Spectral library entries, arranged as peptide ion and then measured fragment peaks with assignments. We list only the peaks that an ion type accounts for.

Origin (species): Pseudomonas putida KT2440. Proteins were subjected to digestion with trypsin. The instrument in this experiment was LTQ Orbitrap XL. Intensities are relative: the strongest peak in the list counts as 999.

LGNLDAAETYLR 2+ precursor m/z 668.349
158.093(197) <y1-NH3>
171.112(105) <b2>
175.119(227) <y1>
285.156(844) <b3>
552.318(98) <y4>
681.354(190) <y5>
752.396(488) <y6>
823.430(583) <y7>
938.455(999) <y8>
1051.532(121) <y9>
ID confidence: 99%

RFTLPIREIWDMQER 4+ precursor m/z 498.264
159.092(294) <W immonium>
175.118(282) <y1>
304.160(99) <y2>
405.225(323) <b3>
415.190(41) <y3-NH3>
432.220(528) <y3>
507.298(340) <b8 2+>
518.308(158) <b4>
563.259(401) <y4>
563.839(336) <b9 2+>
656.876(42) <b10 2+>
678.285(334) <y5>
714.389(999) <b11 2+>
736.871(319) <y11 2+>
ID confidence: 99%